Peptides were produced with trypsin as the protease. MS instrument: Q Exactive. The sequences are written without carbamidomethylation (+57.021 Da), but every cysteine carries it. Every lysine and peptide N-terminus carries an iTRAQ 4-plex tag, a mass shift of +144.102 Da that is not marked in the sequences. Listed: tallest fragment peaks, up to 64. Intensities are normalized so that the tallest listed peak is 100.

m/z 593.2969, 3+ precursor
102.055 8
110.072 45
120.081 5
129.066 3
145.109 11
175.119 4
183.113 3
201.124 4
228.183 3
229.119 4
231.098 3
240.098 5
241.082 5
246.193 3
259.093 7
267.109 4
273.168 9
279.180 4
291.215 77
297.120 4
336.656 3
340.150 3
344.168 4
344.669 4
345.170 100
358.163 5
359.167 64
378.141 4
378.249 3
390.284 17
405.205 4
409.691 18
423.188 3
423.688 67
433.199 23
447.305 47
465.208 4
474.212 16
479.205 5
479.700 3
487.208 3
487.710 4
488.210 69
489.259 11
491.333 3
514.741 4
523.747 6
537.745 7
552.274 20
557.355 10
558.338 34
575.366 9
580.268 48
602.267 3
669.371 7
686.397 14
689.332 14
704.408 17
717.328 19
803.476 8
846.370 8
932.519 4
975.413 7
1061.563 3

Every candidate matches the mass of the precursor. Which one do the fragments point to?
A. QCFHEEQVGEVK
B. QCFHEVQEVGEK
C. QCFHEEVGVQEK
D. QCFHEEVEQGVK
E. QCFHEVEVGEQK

Candidate D. Matched b and y ions per candidate: 14 for A, 10 for B, 15 for C, 19 for D and 12 for E.

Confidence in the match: high
Fragment annotation: 291.215 is y1, 488.210 is b6 2+, 423.688 is b5 2+, 359.167 is b4 2+, 580.268 is b3, 447.305 is y3, 110.072 is immonium H, 558.338 is y4-NH3, 433.199 is b2, 552.274 is a3, 717.328 is b4, 704.408 is y5, 390.284 is y2, 689.332 is a4, 686.397 is y5-H2O, 145.109 is cleaved tag, 557.355 is y4-H2O, 575.366 is y4, 273.168 is b1, 846.370 is b5, 803.476 is y6, 102.055 is immonium E, 975.413 is b6, 537.745 is b7 2+, 259.093 is internal EE, 120.081 is immonium F, 479.205 is b6-H2O 2+, 241.082 is internal EE-H2O, 358.163 is internal EEV, 201.124 is internal EV-CO, 267.109 is internal HE, 932.519 is y7, 405.205 is a2, 229.119 is internal EV, 231.098 is internal EE-CO, 602.267 is b8 2+, 340.150 is internal EEV-H2O, 1061.563 is y8, 487.208 is internal EEVE, 479.700 is b6-NH3 2+